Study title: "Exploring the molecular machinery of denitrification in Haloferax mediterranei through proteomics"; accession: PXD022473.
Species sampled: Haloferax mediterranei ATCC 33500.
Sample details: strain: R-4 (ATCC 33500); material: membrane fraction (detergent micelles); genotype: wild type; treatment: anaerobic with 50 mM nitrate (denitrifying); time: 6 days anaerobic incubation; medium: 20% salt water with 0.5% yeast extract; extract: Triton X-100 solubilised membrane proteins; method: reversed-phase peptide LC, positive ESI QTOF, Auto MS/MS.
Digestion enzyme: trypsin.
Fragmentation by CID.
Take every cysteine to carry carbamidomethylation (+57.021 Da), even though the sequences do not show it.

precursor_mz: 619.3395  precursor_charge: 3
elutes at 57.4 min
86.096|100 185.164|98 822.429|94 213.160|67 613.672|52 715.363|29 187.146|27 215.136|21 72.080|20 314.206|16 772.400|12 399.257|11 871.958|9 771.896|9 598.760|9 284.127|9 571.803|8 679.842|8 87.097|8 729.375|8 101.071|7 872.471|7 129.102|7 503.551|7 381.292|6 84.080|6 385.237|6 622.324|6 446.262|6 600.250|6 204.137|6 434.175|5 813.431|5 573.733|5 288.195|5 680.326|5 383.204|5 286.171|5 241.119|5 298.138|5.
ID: IVTLADTGVEKPADLEGK, 99%
Mods: none; Precursor mass error: +1.5 ppm; Bond coverage: 10 of 17; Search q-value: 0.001; Source protein: C4-dicarboxylate ABC transporter substrate-binding protein (imp, I3R8S8); Protein's organism: Haloferax mediterranei
Peak assignments: 86.096 imm L/I | 185.164 a2 | 822.429 y16^2 | 213.160 b2 | 613.672 parent-NH3^3 | 715.363 y14^2 | 215.136 int. TL | 72.080 imm V | 314.206 b3 | 772.400 y15^2 iso1 | 871.958 y17^2 | 771.896 y15^2 | 571.803 y11^2 | 679.842 y13^2 | 729.375 y7 | 129.102 y1-H2O | 84.080 imm K-NH3 | 622.324 y12^2 | 446.262 y4 | 204.137 y2 | 813.431 y16-H2O^2